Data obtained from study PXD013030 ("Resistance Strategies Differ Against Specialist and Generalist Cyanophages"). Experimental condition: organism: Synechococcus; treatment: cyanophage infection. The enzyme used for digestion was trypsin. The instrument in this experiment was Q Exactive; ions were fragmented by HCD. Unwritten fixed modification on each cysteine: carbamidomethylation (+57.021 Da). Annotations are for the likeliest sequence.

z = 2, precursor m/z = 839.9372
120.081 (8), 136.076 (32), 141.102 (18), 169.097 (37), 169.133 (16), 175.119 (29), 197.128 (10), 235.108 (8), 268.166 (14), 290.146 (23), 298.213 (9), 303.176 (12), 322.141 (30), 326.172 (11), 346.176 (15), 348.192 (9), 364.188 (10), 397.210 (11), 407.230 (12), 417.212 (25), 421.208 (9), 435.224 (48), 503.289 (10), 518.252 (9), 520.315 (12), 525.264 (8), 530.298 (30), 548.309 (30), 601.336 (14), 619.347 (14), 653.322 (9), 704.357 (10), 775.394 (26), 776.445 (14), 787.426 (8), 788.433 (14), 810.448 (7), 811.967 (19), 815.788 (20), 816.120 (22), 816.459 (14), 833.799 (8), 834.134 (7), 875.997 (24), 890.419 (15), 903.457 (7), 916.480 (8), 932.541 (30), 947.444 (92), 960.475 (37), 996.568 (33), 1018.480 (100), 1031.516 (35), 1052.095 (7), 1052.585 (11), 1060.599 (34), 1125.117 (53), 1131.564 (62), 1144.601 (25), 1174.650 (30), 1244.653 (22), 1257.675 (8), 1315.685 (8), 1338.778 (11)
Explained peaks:
  1018.480 y10
  947.444 y9
  1131.564 y11
  435.224 b4
  136.076 immonium Y
  530.298 b5-H2O
  322.141 int SYA
  548.309 b5
  175.119 y1
  775.394 y7
  417.212 b4-H2O
  290.146 y2
  1244.653 y12
  346.176 b3-H2O
  890.419 y8
  407.230 a4
  520.315 a5
  364.188 b3
  704.357 y6
  348.192 int YAL
  518.252 y4
  298.213 int ALL
  235.108 int YA
  1315.685 y13
Candidate: ISYALLAGDASVLDDR, probability 99%
Modified residues: none
Calculated mass: 1677.8574 Da
Mass error: +1.5 ppm
Bond coverage: 11 of 15
Measured neutral mass: 1677.860 Da
Cleavage: one end was not made by the enzyme